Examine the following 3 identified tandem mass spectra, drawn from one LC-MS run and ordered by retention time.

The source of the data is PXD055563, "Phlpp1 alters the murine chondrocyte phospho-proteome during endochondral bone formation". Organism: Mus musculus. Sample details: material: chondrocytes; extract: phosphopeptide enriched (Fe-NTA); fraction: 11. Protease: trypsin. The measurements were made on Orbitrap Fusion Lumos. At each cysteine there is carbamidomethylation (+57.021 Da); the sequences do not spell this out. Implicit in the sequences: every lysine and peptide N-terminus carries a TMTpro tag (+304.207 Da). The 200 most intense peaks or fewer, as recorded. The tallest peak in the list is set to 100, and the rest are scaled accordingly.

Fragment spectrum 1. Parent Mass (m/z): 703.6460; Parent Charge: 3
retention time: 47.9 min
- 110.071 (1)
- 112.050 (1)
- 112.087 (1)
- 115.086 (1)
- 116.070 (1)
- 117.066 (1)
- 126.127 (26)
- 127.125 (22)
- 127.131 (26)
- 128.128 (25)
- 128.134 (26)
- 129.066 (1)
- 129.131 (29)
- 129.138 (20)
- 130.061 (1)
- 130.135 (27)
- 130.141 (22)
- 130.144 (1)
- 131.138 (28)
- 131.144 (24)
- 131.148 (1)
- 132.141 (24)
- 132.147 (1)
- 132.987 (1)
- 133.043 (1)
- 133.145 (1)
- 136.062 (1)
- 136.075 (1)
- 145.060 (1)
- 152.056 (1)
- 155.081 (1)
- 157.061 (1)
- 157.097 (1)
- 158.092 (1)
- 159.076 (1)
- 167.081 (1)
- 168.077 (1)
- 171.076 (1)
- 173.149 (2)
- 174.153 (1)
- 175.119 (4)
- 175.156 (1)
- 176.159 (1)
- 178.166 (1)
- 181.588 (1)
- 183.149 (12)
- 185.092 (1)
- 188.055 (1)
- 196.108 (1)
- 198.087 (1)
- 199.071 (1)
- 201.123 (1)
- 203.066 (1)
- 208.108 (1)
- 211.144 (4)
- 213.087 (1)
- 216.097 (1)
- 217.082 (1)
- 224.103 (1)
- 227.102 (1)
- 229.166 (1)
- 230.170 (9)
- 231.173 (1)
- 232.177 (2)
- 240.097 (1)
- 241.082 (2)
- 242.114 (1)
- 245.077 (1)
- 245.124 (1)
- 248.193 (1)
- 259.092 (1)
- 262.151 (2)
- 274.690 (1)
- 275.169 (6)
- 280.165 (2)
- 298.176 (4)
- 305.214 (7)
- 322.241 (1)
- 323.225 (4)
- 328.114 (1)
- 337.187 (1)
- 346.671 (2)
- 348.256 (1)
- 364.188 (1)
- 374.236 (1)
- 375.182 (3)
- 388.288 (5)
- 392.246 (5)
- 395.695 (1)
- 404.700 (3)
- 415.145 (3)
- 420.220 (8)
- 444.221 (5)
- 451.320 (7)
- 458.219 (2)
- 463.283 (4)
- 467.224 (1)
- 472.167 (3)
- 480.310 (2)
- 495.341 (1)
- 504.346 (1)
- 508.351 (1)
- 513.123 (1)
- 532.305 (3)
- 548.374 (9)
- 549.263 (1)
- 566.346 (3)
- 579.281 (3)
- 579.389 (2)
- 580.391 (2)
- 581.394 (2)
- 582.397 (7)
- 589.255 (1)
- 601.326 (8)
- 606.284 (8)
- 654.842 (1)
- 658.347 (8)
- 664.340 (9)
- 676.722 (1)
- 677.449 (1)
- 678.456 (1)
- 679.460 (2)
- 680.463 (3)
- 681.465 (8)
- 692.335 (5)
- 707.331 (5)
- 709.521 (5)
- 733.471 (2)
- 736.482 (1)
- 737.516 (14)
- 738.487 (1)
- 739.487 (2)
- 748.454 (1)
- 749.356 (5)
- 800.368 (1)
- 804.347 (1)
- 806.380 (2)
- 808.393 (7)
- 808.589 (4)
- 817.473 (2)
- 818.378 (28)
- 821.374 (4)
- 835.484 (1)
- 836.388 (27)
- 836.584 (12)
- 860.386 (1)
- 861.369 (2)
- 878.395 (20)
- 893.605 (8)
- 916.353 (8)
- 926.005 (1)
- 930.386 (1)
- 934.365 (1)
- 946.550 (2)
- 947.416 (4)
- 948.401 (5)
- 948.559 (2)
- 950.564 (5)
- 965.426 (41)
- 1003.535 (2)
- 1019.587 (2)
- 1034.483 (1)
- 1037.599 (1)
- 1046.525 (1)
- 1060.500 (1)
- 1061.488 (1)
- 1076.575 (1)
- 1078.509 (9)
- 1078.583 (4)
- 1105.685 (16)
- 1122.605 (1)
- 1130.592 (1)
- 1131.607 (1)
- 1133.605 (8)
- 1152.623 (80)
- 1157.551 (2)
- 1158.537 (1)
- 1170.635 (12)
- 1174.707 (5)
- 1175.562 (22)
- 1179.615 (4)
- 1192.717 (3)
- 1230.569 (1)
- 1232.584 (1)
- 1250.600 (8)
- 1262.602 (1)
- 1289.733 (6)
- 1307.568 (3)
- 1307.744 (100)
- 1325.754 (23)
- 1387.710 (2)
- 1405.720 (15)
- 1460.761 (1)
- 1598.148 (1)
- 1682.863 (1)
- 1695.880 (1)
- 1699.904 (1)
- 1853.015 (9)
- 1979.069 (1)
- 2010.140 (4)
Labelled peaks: 175.12 (y1); 262.15 (y2); 420.22 (y4); 549.26 (y5); 606.28 (y6); 707.33 (y7); 821.37 (y8); 878.40 (y9); 965.43 (y10); 1078.51 (y11); 1175.56 (y12); 1262.60 (y13); 392.25 (b1); 463.28 (b2); 934.37 (b6); 158.09 (y1-NH3); 245.12 (y2-NH3); 589.26 (y6-NH3); 804.35 (y8-NH3); 860.39 (y9-H2O); 861.37 (y9-NH3); 947.42 (y10-H2O); 948.40 (y10-NH3); 1060.50 (y11-H2O); 1061.49 (y11-NH3); 1157.55 (y12-H2O); 1158.54 (y12-NH3); 579.28 (y12-H2O^2+); 532.31 (b3-H3PO4); 692.34 (b4-H3PO4); 749.36 (b5-H3PO4); 836.39 (b6-H3PO4); 916.35 (b6-H2O); 1046.53 (b8-H3PO4); 224.10 (int. GSP-H2O); 242.11 (int. GSP); 280.17 (int. SPL-H2O); 298.18 (int. SPL); 112.09 (Imm-R-NH3); 133.04 (Imm-C(cam)); 305.21 (whole tag); 126.13 (reporter ion); 127.13 (reporter ion); 127.13 (reporter ion); 128.13 (reporter ion); 128.13 (reporter ion); 129.13 (reporter ion); 129.14 (reporter ion); 130.14 (reporter ion); 130.14 (reporter ion); 130.14 (reporter ion); 131.14 (reporter ion); 131.14 (reporter ion); 131.15 (reporter ion); 132.14 (reporter ion); 132.15 (reporter ion); 133.15 (reporter ion)
Best candidate: SAS[Phospho]CGSPLSGNTGEGTSR
Match confidence: secure, 98%
Formula: C73[13C]7H135N24[15N]2O36PS
Explained intensity: 47%
Bonds covered: 14 of 17
Neutral mass: 2107.916 Da

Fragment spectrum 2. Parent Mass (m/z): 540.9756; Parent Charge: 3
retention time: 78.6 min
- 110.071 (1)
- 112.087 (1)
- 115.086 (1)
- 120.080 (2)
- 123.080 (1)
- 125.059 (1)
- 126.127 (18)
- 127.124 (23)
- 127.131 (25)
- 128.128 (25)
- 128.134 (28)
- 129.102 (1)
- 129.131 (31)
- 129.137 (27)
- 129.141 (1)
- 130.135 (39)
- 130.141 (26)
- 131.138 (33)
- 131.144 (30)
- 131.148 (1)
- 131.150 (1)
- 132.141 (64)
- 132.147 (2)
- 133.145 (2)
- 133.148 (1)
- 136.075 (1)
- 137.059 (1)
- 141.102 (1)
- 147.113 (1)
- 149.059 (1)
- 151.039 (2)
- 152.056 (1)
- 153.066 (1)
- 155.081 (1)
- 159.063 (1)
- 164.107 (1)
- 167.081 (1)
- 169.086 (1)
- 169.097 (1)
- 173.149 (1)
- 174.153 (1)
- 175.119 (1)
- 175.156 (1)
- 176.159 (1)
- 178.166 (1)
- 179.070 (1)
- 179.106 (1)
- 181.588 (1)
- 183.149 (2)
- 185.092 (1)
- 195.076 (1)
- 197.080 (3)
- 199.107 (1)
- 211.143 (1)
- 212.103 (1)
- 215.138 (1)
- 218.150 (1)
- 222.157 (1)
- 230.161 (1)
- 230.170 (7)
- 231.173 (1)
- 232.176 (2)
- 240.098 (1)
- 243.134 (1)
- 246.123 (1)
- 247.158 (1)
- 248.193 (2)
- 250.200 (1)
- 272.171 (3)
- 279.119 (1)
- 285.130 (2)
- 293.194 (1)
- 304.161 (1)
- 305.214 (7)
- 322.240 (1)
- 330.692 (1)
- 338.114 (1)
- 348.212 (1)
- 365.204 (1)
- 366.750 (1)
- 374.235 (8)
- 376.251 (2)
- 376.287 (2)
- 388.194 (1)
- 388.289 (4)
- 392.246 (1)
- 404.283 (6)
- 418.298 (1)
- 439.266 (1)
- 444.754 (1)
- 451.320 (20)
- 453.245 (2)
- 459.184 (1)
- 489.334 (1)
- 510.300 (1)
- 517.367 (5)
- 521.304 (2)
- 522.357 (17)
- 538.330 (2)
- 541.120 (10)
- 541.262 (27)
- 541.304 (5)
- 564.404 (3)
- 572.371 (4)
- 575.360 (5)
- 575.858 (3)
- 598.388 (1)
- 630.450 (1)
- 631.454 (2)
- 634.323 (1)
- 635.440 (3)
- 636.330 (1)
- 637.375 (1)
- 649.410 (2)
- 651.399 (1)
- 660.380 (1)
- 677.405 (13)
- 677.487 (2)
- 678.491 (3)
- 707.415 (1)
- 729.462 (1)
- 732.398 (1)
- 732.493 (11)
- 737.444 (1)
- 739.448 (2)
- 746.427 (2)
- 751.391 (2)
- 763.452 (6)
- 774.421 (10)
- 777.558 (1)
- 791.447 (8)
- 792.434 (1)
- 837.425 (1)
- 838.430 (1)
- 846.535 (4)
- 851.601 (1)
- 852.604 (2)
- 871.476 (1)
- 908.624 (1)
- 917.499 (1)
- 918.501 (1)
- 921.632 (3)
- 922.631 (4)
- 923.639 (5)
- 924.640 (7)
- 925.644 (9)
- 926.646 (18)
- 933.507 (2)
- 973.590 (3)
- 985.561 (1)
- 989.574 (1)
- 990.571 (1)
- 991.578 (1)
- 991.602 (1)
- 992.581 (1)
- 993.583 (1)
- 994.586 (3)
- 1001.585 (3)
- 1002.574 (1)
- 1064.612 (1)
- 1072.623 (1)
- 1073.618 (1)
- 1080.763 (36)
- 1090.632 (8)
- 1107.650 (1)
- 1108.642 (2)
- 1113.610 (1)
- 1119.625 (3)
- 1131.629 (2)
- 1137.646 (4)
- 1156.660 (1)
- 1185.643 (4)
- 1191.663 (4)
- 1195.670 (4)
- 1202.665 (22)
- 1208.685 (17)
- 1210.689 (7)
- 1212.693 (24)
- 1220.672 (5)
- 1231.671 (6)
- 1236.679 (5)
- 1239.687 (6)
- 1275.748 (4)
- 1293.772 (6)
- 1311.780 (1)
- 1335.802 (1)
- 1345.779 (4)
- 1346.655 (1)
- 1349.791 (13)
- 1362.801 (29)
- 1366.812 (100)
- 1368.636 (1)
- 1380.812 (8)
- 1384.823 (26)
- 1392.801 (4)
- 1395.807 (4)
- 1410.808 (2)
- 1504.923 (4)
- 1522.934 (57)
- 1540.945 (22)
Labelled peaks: 451.32 (y1); 522.36 (y2); 635.44 (y3); 732.49 (y4); 366.75 (y4^2+); 846.54 (y5); 575.36 (y7^2+); 388.19 (b3^2+); 521.30 (b2-H3PO4); 677.41 (b3-H3PO4); 791.45 (b4-H3PO4); 444.75 (b5-H3PO4^2+); 1001.59 (b6-H3PO4); 1072.62 (b7-H3PO4); 112.09 (Imm-R-NH3); 120.08 (Imm-F); 305.21 (whole tag); 126.13 (reporter ion); 127.12 (reporter ion); 127.13 (reporter ion); 128.13 (reporter ion); 128.13 (reporter ion); 129.13 (reporter ion); 129.14 (reporter ion); 129.14 (reporter ion); 130.14 (reporter ion); 130.14 (reporter ion); 131.14 (reporter ion); 131.14 (reporter ion); 131.15 (reporter ion); 131.15 (reporter ion); 132.14 (reporter ion); 132.15 (reporter ion); 133.15 (reporter ion); 133.15 (reporter ion); 575.86 (y7^2+ isotope); 1073.62 (b7-H3PO4 isotope)
Best candidate: S[Phospho]FRNPLAK
Match confidence: probable, 90%
Formula: C58[13C]14H120N15[15N]4O20P
Explained intensity: 40%
Bonds covered: 6 of 7
Neutral mass: 1619.905 Da

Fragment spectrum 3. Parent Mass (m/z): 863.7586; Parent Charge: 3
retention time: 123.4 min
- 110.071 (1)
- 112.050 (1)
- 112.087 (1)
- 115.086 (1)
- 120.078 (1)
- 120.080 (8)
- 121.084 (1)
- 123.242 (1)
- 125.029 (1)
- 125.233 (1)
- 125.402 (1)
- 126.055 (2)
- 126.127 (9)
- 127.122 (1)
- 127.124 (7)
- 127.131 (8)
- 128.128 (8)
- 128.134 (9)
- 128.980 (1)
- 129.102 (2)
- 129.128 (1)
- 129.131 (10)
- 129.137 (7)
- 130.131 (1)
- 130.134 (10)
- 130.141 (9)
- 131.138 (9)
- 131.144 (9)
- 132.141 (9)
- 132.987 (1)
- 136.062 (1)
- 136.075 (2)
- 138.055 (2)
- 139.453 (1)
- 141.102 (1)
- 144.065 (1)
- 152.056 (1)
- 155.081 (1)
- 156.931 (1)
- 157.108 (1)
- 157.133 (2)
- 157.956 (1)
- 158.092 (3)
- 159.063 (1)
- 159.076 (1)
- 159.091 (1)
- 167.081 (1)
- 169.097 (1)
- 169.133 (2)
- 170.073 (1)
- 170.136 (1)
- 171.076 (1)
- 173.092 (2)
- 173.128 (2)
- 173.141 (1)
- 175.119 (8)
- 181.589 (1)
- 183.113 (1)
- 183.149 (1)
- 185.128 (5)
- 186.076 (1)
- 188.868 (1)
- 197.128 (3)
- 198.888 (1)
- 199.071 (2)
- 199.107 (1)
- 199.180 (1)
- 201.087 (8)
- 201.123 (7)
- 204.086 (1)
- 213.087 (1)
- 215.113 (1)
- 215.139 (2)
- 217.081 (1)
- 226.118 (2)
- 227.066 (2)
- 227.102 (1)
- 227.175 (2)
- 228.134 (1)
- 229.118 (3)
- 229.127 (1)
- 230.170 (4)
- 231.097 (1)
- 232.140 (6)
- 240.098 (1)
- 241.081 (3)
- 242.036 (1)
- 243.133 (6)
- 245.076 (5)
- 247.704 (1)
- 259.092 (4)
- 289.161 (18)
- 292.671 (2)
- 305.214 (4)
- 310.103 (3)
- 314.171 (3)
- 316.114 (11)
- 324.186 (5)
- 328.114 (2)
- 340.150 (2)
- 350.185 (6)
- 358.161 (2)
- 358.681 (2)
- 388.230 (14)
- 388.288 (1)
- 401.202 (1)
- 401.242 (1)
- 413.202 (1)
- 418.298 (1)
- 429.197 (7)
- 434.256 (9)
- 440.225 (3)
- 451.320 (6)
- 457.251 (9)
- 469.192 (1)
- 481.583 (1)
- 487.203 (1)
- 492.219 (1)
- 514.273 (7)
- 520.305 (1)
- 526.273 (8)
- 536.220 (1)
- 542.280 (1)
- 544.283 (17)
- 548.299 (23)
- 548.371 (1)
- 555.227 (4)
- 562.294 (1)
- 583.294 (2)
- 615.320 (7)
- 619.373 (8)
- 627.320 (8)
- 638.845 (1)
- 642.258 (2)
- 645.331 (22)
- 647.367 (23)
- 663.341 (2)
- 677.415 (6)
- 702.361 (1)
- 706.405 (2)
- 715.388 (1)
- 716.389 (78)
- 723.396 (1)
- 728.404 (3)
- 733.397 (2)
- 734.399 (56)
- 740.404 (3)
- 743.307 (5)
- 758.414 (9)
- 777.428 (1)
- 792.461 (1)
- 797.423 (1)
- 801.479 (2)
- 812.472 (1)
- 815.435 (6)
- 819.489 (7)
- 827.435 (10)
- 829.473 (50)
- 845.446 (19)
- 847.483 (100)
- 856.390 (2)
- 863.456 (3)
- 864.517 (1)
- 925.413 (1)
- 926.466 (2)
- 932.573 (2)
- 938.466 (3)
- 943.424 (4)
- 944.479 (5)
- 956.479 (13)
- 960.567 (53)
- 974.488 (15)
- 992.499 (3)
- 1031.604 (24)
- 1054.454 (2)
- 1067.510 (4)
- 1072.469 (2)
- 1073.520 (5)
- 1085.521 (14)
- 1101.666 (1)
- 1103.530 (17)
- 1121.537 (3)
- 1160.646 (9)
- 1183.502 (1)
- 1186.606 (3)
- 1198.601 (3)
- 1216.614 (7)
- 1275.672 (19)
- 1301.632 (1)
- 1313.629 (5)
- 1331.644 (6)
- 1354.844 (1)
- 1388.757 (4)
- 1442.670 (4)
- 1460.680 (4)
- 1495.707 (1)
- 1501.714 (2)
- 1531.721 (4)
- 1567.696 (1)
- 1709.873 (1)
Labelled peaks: 175.12 (y1); 232.14 (y2); 289.16 (y3); 388.23 (y4); 555.23 (y5); 642.26 (y6); 743.31 (y7); 856.39 (y8); 943.42 (y9); 1072.47 (y10); 434.26 (b1); 548.30 (b2); 647.37 (b3); 734.40 (b4); 847.48 (b5); 960.57 (b6); 1031.60 (b7); 1160.65 (b8); 1275.67 (b9); 1388.76 (b10); 157.11 (y1-H2O); 158.09 (y1-NH3); 215.11 (y2-NH3); 457.25 (y5-H3PO4); 229.13 (y5-H3PO4^2+); 544.28 (y6-H3PO4); 645.33 (y7-H3PO4); 758.41 (y8-H3PO4); 845.45 (y9-H3PO4); 925.41 (y9-H2O); 974.49 (y10-H3PO4); 1054.45 (y10-H2O); 1103.53 (y11-H3PO4); 1183.50 (y11-H2O); 1216.61 (y12-H3PO4); 1331.64 (y13-H3PO4); 1460.68 (y14-H3PO4); 1531.72 (y15-H3PO4); 716.39 (b4-H2O); 829.47 (b5-H2O); 520.31 (a2); 619.37 (a3); 706.41 (a4); 819.49 (a5); 932.57 (a6); 157.13 (int. LA-CO); 173.09 (int. AE-CO); 173.13 (int. SL-CO); 183.11 (int. SL-H2O); 185.13 (int. LA); 197.13 (int. LT-H2O); 199.07 (int. ES-H2O); 199.18 (int. LL-CO); 201.09 (int. AE); 201.12 (int. SL); 215.14 (int. LT); 217.08 (int. ES); 227.07 (int. ED-H2O); 227.18 (int. LL); 229.12 (int. DL); 231.10 (int. EE-CO); 241.08 (int. EE-H2O); 243.13 (int. LE); 245.08 (int. ED); 259.09 (int. EE); 314.17 (int. LAE); 316.11 (int. AED); 340.15 (int. EDL-H2O); 358.16 (int. EDL); 429.20 (int. LAED); 487.20 (int. EDLE); 112.09 (Imm-R-NH3); 305.21 (whole tag); 126.13 (reporter ion); 127.12 (reporter ion); 127.12 (reporter ion); 127.13 (reporter ion); 128.13 (reporter ion); 128.13 (reporter ion); 129.13 (reporter ion); 129.13 (reporter ion); 129.14 (reporter ion); 130.13 (reporter ion); 130.13 (reporter ion); 130.14 (reporter ion); 131.14 (reporter ion); 131.14 (reporter ion); 132.14 (reporter ion)
Best candidate: ENVSLLAEDLEESLTSS[Phospho]VGGR
Match confidence: secure, 99%
Formula: C99[13C]7H179N26[15N]2O44P
Explained intensity: 77%
Bonds covered: 20 of 20
Neutral mass: 2588.254 Da